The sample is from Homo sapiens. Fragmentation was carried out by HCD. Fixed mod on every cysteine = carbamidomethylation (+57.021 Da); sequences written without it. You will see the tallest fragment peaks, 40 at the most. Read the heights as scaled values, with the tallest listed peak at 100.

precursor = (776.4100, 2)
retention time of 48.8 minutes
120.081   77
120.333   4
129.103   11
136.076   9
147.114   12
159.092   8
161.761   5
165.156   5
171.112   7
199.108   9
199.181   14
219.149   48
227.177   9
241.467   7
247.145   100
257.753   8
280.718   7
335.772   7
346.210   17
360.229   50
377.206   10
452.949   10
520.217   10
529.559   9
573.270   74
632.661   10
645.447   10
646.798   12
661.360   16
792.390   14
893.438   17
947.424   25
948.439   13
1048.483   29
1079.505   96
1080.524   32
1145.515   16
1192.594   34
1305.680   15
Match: FVLLGETMGQVTEK
P(correct): 99%
PTMs: none | Molecular formula: C69H114N16O22S | Calculated monoisotopic mass: 1550.8014 Da | Precursor mass error: +2.6 ppm | Backbone bonds with an ion: 8 of 13 | Protein match: Integrin alpha-9 (ITGA9, Q13797) | Order taken from the database: F1-V2, G5-E6, G9-V11, T12-E13
Ions assigned: 247.145 -> b2, 1079.505 -> y10, 120.081 -> F immonium, 360.229 -> b3, 219.149 -> a2, 1192.594 -> y11, 893.438 -> y8, 661.360 -> y6, 1305.680 -> y12, 199.181 -> int(LL-CO), 792.390 -> y7, 147.114 -> y1, 129.103 -> y1-H2O, 377.206 -> y3, 227.177 -> int(LL), 171.112 -> int(LG)